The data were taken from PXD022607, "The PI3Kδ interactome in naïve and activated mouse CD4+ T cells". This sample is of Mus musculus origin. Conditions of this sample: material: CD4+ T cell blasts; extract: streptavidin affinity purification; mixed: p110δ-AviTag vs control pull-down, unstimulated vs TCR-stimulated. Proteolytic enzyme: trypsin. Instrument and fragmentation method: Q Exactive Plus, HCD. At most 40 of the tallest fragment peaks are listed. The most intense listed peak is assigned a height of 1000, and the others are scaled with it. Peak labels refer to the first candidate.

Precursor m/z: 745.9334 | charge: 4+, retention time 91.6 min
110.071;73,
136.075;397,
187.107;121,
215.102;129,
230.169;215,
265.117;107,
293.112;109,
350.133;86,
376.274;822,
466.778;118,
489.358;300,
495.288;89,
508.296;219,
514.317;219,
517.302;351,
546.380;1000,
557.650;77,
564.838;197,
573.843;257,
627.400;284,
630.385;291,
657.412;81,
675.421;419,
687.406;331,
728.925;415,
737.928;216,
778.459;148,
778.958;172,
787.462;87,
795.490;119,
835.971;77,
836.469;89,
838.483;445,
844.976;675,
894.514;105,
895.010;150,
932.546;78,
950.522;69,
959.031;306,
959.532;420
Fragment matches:
  376.27 y1 +K[TMT6plex]
  489.36 y2 +I
  546.38 y3 +G
  675.42 y4 +E
  838.48 y5 +Y
  514.32 b3 +[TMT6plex]-GQV
  627.40 b4 +L
  795.49 b6 +PA
  932.55 b7 +H
  466.78 b7++
  517.30 b8++ +T
  573.84 b9++ +L
  630.39 b10++ +L
  687.41 b11++ +N
  737.93 b12++ +T
  787.46 b13++ +V
  844.98 b14++ +D
  894.51 b15++ +V
  959.03 b16++ +E
  657.41 y4-H2O
  778.46 b6-NH3
  508.30 b8-H2O++
  564.84 b9-H2O++
  728.93 b12-H2O++
  835.97 b14-H2O++
  836.47 b14-NH3++
  950.52 b16-NH3++
  187.11 int(VD-CO)
  215.10 int(VD)
  265.12 int(YE-CO)
  293.11 int(YE)
  350.13 int(YEG)
  110.07 imm. H
  136.08 imm. Y
  230.17 cleaved tag
  895.01 b15++ M+1
  959.53 b16++ M+1
Top hit: [TMT6plex]-GQVLPAHTLLNTVDVELIYEGIK[TMT6plex] [high]
PTMs: a TMT 6/10/11-plex tag on the N-terminus and a TMT 6/10/11-plex tag on K23
Elemental formula: C131[13C]8H228N30[15N]2O39
Mass error: -0.2 ppm
Matched intensity: 97%
Bond coverage: 18 of 22
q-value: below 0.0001
Protein's organism: Mus musculus
Measured neutral mass: 2979.704 Da
Residues whose order the peaks leave open: G1-V3, P5-A6